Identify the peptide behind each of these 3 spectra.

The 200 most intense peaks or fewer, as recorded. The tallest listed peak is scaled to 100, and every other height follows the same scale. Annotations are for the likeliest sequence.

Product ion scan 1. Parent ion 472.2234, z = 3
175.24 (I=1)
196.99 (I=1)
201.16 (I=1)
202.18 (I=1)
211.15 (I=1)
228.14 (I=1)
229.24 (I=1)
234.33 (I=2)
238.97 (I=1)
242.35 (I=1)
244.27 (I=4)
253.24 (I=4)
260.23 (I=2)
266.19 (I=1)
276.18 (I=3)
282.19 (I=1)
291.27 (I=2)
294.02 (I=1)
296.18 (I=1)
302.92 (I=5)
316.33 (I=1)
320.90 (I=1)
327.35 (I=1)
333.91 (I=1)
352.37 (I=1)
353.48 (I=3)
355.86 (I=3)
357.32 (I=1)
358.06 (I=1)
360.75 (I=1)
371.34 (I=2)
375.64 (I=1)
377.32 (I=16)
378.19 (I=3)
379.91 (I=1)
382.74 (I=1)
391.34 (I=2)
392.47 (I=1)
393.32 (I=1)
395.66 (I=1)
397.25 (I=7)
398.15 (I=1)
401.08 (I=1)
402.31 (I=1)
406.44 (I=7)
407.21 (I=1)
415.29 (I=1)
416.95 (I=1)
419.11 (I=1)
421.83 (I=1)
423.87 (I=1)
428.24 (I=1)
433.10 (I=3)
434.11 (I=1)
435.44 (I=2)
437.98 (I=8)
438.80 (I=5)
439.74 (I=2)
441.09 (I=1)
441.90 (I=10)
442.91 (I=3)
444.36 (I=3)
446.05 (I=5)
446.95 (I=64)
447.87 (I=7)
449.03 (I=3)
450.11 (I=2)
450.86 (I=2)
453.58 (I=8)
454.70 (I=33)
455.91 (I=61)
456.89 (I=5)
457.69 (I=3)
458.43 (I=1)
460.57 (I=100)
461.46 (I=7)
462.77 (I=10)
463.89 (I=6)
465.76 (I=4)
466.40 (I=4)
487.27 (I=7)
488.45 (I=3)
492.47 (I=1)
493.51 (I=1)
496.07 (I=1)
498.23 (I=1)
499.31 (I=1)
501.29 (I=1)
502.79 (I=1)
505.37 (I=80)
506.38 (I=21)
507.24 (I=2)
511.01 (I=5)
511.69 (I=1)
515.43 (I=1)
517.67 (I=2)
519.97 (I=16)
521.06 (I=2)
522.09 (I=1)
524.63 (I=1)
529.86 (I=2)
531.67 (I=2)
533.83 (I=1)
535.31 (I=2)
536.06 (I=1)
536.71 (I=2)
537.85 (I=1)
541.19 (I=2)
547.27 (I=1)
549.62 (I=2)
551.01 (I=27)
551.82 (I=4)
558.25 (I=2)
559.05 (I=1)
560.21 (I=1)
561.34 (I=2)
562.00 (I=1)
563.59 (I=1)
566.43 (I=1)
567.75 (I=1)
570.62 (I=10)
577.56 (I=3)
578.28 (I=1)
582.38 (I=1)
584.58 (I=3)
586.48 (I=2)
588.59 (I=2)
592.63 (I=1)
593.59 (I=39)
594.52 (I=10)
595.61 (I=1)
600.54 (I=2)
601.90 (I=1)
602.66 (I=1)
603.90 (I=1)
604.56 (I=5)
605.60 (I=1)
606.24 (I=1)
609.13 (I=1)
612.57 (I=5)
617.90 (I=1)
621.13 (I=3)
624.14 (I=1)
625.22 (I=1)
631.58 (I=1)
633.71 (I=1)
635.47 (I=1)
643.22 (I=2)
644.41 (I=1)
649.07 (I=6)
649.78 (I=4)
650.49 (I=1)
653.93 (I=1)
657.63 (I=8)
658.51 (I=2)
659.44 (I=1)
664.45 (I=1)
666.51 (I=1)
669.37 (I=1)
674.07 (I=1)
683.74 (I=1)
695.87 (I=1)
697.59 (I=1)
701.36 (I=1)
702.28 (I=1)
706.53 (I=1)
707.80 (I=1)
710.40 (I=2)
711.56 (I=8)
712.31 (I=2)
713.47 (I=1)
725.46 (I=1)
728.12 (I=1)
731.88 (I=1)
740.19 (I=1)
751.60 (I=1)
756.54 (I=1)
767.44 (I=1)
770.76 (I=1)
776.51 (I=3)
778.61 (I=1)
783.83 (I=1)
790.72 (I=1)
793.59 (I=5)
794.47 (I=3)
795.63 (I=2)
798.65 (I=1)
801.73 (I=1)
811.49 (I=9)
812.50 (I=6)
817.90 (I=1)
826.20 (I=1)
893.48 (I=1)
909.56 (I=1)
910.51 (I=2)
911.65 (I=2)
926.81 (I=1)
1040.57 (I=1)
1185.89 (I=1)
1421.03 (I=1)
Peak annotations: 276.18: y2 +TR, 377.32: y3 +T, 505.37: y4 +Q, 253.24: y4^2, 604.56: y5 +V, 302.92: y5^2, 353.48: y6^2 +T, 710.40: b6, 355.86: b6^2, 811.49: b7 +T, 406.44: b7^2, 455.91: b8^2 +V, 519.97: b9^2 +Q, 570.62: b10^2 +T, 621.13: b11^2 +T, 487.27: y4-H2O, 446.95: b8-H2O^2, 378.19: y3+i, 488.45: y4-H2O+i, 506.38: y4+i, 605.60: y5+i
First choice: QHAEDETVQTTR
Confidence: 0.99

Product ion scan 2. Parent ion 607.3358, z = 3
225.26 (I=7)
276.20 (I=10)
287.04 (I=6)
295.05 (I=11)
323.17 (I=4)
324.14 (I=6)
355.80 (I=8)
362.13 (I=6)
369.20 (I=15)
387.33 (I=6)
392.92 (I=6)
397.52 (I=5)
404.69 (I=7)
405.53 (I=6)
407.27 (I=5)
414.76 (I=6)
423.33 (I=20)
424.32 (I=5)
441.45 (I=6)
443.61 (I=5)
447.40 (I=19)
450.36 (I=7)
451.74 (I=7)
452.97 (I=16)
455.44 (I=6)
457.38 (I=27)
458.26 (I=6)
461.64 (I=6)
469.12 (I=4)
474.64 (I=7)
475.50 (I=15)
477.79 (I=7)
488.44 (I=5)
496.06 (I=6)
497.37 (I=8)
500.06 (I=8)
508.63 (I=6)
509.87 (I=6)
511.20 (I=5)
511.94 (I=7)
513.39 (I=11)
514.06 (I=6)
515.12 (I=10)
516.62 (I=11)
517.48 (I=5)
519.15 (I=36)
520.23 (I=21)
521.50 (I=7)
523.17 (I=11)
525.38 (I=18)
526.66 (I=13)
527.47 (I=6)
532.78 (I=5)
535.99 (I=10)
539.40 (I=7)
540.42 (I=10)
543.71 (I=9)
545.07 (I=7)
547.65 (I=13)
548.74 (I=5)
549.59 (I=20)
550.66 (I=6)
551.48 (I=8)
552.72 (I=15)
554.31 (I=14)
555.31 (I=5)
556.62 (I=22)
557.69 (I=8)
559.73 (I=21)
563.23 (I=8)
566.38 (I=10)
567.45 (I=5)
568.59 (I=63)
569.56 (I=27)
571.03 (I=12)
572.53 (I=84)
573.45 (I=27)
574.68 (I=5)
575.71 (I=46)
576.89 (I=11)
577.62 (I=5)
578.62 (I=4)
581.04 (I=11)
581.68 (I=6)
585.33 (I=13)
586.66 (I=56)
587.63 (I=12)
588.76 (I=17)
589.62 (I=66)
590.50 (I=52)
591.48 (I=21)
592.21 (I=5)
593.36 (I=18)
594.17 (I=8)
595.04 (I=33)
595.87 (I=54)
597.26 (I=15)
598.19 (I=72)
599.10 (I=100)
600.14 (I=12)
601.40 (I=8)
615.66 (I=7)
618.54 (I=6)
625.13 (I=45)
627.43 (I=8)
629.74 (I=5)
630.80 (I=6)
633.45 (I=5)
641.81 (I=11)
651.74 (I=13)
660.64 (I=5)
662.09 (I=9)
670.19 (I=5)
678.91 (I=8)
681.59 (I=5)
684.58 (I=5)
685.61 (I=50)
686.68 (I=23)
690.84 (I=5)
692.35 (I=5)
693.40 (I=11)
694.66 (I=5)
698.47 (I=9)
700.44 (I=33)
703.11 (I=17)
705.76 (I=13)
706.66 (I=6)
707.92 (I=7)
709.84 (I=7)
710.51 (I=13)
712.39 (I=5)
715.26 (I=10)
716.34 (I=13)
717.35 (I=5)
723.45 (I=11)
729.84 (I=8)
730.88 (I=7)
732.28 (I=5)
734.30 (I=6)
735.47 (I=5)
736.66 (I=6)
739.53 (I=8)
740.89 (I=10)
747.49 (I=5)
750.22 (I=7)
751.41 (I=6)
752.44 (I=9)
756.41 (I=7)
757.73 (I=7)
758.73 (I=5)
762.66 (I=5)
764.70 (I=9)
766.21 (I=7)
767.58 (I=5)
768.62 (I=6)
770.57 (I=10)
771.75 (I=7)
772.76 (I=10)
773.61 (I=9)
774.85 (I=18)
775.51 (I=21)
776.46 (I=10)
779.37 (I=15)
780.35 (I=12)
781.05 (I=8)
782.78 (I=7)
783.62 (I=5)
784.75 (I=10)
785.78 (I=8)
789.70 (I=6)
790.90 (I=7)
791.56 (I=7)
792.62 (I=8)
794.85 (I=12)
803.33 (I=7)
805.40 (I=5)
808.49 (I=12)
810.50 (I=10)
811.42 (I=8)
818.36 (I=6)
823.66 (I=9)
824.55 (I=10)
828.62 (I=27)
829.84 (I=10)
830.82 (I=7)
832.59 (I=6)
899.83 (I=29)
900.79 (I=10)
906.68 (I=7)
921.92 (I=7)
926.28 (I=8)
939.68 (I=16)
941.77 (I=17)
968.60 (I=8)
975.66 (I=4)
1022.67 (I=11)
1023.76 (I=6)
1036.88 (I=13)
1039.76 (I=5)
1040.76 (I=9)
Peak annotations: 475.50: y5, 572.53: y6 +P, 685.61: y7 +L, 784.75: y8 +V, 693.40: b7, 808.49: b8 +D, 519.15: b10^2 +LD, 568.59: b11^2 +V, 625.13: b12^2 +L, 573.45: y6+i, 686.68: y7+i
First choice: LIHSGGQDLDVLPIGASK
Confidence: 0.90

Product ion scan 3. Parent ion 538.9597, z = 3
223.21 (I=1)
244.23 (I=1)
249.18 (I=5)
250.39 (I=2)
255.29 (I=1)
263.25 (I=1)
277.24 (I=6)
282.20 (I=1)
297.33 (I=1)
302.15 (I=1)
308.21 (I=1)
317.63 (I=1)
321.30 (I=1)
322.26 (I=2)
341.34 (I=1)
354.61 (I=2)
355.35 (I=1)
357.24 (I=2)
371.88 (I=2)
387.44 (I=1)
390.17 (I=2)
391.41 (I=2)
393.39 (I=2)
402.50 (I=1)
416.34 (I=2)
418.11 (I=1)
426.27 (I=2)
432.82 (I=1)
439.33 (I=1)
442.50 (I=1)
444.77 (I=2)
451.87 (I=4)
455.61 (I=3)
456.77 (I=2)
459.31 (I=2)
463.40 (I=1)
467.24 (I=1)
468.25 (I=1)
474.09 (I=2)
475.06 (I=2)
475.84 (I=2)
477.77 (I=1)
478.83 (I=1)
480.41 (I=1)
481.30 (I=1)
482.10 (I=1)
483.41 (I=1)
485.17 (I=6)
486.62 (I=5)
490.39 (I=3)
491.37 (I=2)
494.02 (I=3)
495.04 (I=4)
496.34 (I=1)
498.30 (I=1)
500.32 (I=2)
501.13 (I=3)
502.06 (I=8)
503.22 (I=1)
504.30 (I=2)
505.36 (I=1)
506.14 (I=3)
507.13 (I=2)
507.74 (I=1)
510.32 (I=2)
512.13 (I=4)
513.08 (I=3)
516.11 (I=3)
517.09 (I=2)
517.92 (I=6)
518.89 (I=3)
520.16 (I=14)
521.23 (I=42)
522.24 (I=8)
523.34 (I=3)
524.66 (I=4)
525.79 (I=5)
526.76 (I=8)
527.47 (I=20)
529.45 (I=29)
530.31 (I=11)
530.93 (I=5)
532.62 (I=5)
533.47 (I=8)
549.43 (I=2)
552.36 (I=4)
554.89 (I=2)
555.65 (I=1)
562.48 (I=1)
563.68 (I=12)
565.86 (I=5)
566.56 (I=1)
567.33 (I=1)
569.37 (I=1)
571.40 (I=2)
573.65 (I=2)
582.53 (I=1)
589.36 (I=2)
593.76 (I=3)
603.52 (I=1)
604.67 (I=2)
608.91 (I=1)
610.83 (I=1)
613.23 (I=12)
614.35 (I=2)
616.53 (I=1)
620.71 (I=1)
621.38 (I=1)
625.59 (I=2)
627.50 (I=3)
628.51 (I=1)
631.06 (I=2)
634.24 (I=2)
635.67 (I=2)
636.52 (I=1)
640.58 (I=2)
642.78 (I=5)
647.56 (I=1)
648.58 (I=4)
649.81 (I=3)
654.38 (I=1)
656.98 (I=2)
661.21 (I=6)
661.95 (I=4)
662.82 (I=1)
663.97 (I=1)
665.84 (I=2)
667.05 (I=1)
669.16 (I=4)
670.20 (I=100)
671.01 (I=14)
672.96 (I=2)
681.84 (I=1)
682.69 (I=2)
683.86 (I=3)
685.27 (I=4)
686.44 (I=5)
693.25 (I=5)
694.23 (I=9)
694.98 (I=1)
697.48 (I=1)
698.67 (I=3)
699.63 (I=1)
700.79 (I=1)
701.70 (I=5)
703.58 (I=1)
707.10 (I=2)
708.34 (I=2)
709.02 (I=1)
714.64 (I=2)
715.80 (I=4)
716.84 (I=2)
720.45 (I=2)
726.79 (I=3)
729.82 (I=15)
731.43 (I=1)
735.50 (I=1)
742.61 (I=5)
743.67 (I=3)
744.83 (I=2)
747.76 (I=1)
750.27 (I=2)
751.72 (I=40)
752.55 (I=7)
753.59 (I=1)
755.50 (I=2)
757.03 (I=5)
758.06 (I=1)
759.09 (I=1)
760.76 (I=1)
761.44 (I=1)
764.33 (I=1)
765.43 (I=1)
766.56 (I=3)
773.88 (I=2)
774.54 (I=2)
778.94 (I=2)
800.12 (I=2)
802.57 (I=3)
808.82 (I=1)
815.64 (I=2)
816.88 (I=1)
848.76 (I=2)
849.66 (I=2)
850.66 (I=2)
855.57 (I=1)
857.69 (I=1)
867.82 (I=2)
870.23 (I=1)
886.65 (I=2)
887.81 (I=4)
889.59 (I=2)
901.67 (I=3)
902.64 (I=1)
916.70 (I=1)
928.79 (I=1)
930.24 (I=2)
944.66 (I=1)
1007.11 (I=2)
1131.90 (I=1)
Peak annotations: 563.68: y10^2, 613.23: y11^2 +V, 670.20: y12^2 +N, 751.72: y13^2 +Y, 277.24: b2 +IY, 391.41: b3 +N, 490.39: b4 +V, 249.18: a2
First choice: IYNVFDHQLPAAVK
Confidence: 0.95

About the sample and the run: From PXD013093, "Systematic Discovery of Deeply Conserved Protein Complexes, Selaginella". The biological source of the sample is Selaginella moellendorffii. The protease used was trypsin. The instrument in this experiment was Orbitrap Fusion Lumos. The fragment scans are low resolution (about ±0.5 m/z).